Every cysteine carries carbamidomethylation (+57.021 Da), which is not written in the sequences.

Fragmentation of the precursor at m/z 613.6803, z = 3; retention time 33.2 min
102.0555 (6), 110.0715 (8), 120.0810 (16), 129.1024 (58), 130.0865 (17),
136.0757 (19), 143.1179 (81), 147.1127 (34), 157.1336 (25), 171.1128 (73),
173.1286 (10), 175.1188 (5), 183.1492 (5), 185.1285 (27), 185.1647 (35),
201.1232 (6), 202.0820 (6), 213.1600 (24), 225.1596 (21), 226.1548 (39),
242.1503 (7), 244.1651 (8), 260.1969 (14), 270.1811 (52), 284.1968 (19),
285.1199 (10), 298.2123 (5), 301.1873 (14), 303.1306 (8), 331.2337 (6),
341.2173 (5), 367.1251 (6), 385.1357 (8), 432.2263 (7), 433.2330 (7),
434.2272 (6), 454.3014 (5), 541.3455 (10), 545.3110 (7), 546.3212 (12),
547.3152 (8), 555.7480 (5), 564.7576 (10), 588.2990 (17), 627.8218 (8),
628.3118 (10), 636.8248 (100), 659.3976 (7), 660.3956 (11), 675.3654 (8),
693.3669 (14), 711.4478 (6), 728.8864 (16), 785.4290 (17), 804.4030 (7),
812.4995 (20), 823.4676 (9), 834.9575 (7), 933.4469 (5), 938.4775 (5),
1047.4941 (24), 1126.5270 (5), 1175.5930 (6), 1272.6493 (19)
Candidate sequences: {"GLVLALPKNEEENTALK": 0.99}
PTMs: none
Molecular formula: C81H139N21O27
Explained intensity: 74%
Cleavages seen: 14 of 16
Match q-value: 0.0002
Protein match: Mannose-binding protein C (MBL2, B5XEZ1)
Taxon: Salmo salar
Order taken from the database: G1-L2, N13-T14
Assignments: 102.0555 [immonium E], 129.1024 [y1-H2O], 130.0865 [y1-NH3], 143.1179 [a2], 147.1127 [y1], 157.1336 [int(LA-CO)], 171.1128 [b2], 185.1285 [int(LA)], 185.1647 [int(LV-CO)], 213.1600 [int(LV)], 226.1548 [int(PK)], 260.1969 [y2], 270.1811 [b3], 284.1968 [int(VLA)], 298.2123 [int(LAL)], 331.2337 [y3], 454.3014 [b5], 546.3212 [y5], 588.2990 [y10++], 627.8218 [y11-H2O++], 628.3118 [y11-NH3++], 636.8248 [y11++], 675.3654 [y6], 693.3669 [y12++], 728.8864 [y13++], 785.4290 [y14++], 804.4030 [y7], 834.9575 [y15++], 933.4469 [y8], 1047.4941 [y9], 1175.5930 [y10], 1272.6493 [y11]

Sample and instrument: The sample is from Salmo salar. The sample: material: blood serum. Digested with trypsin. MS instrument: Q Exactive | fragmentation: HCD.